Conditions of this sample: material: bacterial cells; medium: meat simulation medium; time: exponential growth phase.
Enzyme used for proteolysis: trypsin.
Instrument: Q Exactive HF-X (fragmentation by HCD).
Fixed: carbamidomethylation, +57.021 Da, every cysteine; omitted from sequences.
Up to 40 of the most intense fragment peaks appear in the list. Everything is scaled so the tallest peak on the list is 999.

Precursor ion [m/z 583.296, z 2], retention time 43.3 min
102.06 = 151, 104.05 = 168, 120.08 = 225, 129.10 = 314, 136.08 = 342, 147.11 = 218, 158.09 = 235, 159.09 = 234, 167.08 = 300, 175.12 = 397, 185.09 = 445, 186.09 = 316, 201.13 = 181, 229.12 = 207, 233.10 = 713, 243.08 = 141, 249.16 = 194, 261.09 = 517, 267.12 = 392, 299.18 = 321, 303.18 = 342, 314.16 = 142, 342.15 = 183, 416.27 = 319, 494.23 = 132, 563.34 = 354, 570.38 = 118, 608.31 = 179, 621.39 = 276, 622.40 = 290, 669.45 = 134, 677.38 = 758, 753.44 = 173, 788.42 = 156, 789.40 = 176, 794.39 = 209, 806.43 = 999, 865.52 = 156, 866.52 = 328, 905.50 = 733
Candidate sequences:
1. EMVENFIQR (confident, 99%)
Calculated monoisotopic mass: 1164.5597 Da | Explained intensity: 57% | Bonds covered: 7 of 8 | From protein: GP-PDE domain-containing protein (CKN69_04095, A0A7Z8D105) | Location: 466-474 | Order not shown by the fragments: E1-M2
Identified fragments: 102.06 = a1, 104.05 = immonium M, 120.08 = immonium F, 158.09 = y1-NH3, 175.12 = y1, 201.13 = int(VE-CO), 229.12 = int(VE), 233.10 = a2, 243.08 = b2-H2O, 261.09 = b2, 303.18 = y2, 342.15 = b3-H2O, 416.27 = y3, 563.34 = y4, 677.38 = y5, 788.42 = y6-H2O, 789.40 = y6-NH3, 806.43 = y6, 905.50 = y7